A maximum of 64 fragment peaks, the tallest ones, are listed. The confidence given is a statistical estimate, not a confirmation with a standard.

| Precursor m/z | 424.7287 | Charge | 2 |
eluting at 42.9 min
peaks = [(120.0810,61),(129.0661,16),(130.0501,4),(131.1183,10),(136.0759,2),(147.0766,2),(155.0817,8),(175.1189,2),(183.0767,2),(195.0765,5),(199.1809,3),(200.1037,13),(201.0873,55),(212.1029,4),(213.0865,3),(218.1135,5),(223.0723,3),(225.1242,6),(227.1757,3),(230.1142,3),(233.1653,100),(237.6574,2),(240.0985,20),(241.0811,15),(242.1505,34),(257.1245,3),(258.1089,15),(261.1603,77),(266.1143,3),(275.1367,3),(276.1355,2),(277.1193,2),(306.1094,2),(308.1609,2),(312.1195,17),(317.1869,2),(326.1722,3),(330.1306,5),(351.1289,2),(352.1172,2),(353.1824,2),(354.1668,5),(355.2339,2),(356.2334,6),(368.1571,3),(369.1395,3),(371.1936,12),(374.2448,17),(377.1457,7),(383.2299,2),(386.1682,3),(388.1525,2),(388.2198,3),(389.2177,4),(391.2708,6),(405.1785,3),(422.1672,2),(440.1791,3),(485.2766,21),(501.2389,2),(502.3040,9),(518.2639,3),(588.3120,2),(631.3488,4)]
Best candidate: FILQEQA
Confidence: moderate, 65%
Alternative assignments: anything else (very low, 35%)
Neutral mass: 847.443 Da
Matched peaks: 120.0810 = immonium F | 199.1809 = int IL-CO | 200.1037 = y2-H2O | 201.0873 = y2-NH3 | 218.1135 = y2 | 227.1757 = int IL | 230.1142 = int QE-CO | 233.1653 = a2 | 240.0985 = int QE-H2O | 242.1505 = int LQ | 258.1089 = int QE | 261.1603 = b2 | 330.1306 = y3-NH3 | 353.1824 = int LQE-H2O | 355.2339 = int ILQ | 356.2334 = b3-H2O | 368.1571 = int QEQ-H2O | 371.1936 = int LQE | 374.2448 = b3 | 386.1682 = int QEQ | 485.2766 = b4-NH3 | 502.3040 = b4 | 631.3488 = b5

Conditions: The sample was digested using trypsin. Fragmentation: HCD.